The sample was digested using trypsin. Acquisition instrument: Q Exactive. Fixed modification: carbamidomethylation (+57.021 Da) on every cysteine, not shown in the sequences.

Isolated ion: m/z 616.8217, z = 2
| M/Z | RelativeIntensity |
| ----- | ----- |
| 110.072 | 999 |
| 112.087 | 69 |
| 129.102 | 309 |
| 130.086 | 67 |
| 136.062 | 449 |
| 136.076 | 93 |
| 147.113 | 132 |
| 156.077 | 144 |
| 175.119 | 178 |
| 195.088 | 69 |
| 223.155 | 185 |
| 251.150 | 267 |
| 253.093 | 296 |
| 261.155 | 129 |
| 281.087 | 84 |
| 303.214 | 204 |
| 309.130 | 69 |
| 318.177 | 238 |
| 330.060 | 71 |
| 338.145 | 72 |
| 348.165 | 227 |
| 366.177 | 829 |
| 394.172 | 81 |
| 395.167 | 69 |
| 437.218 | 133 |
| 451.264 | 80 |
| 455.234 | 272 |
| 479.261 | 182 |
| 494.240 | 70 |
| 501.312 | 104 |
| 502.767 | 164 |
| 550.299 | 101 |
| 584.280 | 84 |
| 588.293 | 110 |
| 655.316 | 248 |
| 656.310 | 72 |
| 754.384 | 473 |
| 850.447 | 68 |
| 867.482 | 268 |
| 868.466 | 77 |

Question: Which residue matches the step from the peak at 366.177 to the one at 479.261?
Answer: The gap equals 113.084 and corresponds to leucine or isoleucine (L/I), which has a residue mass of 113.084.

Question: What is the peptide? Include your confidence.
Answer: IDHLVAEHGNK
Conf.: high
Next best: none

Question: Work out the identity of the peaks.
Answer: imm H = 110.072, y(1)-H2O+ = 129.102, y(1)-NH3+ = 130.086, y(1)+ = 147.113, internal HG = 195.088, internal HL-CO = 223.155, internal HL = 251.150, internal DH = 253.093, y(2)+ = 261.155, internal HGN = 309.130, y(3)+ = 318.177, internal AEH = 338.145, b(3)-H2O+ = 348.165, b(3)+ = 366.177, internal AEHG = 395.167, a(4)+ = 451.264, y(4)+ = 455.234, b(4)+ = 479.261, y(9)++ = 502.767, y(5)+ = 584.280, y(6)+ = 655.316, y(7)+ = 754.384, y(8)-NH3+ = 850.447

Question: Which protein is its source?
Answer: YAG7-like dimerisation domain-containing protein (NCU03399, Q7RY12), residues 82 to 92.

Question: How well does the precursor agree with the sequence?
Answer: From the calculated m/z, 616.8227, an error of -1.7 ppm follows.